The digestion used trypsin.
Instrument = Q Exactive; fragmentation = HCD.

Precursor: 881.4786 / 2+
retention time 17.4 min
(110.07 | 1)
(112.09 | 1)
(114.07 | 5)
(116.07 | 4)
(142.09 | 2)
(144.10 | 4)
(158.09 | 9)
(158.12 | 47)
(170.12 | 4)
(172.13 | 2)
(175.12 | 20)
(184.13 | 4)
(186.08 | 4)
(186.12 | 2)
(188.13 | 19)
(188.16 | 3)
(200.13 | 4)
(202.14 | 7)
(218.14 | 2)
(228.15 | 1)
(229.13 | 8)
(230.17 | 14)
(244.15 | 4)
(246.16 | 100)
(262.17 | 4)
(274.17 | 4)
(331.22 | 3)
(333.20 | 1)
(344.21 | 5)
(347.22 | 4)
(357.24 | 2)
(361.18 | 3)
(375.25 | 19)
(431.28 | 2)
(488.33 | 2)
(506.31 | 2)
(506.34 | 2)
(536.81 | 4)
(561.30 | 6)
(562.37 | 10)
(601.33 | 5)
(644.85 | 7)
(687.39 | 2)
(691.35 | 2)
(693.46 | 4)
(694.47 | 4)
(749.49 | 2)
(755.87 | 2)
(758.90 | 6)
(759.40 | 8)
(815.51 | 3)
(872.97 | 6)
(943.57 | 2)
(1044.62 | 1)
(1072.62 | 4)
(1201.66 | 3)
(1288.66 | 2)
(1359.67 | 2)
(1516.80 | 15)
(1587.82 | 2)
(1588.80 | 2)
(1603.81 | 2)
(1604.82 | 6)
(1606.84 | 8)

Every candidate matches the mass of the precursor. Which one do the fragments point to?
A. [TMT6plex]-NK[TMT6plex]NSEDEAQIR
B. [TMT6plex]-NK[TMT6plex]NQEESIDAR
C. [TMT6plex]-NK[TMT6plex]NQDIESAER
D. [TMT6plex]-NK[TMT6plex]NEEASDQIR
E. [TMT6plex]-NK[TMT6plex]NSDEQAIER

The answer is [TMT6plex]-NK[TMT6plex]NQEESIDAR, option B. b and y ions matched: 4 for A, 14 for B, 5 for C, 4 for D and 4 for E.

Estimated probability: 0.99
Fragment matches:
175.12	y1
246.16	y2
361.18	y3
561.30	y5
344.21	b1
815.51	b3
943.57	b4
1072.62	b5
536.81	b5++
1201.66	b6
601.33	b6++
644.85	b7++
1516.80	b9
758.90	b9++
158.09	y1-NH3
228.15	y2-H2O
229.13	y2-NH3
1044.62	a5
872.97	parent-NH3++
112.09	imm(R-NH3)
230.17	whole tag
759.40	b9++ isotope